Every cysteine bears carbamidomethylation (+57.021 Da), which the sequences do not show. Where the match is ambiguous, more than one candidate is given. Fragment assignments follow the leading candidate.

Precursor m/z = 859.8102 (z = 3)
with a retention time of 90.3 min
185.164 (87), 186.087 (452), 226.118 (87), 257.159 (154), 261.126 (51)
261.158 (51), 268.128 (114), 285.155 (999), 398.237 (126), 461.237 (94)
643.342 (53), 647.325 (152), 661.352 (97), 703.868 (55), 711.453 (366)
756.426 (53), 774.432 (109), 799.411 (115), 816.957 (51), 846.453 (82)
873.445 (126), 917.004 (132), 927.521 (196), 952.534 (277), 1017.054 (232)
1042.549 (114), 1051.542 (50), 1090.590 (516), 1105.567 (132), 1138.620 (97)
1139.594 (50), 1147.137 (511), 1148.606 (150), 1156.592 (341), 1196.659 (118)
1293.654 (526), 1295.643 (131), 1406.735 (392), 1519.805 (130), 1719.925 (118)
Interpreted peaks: 186.087: b_2; 257.159: a_3; 261.158: int LF; 268.128: b_3-NH3; 285.155: b_3; 398.237: b_4; 461.237: int LFEA; 647.325: y_11++; 703.868: y_12++; 711.453: y_6; 816.957: y_14++; 917.004: y_16++; 927.521: y_8; 952.534: y_17++; 1017.054: y_18++; 1042.549: y_9; 1090.590: y_19++; 1138.620: y_20-NH3++; 1147.137: y_20++; 1156.592: y_10; 1196.659: y_21++; 1293.654: y_11; 1406.735: y_12; 1519.805: y_13; 1719.925: y_15
Rank 1: NAVLFEAISLIIHNDSEPNLLVR - 99%
Modified residues: none; Chemical formula: C116H189N31O35; Precursor mass error: +4.9 ppm; Intensity explained: 82%; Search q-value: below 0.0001; Source protein: AP-2 complex subunit alpha (A0A7M7Q9L9); Protein positions: 307-329; Protein's organism: Nasonia vitripennis; Precursor neutral mass: 2576.409 Da; Order not shown by the fragments: N1-A2, S16-E17, P18-R23

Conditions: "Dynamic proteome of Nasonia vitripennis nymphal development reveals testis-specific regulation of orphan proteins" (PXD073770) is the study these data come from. The analysed material came from Nasonia vitripennis. The proteins were cleaved with trypsin. The instrument in this experiment was Q Exactive HF.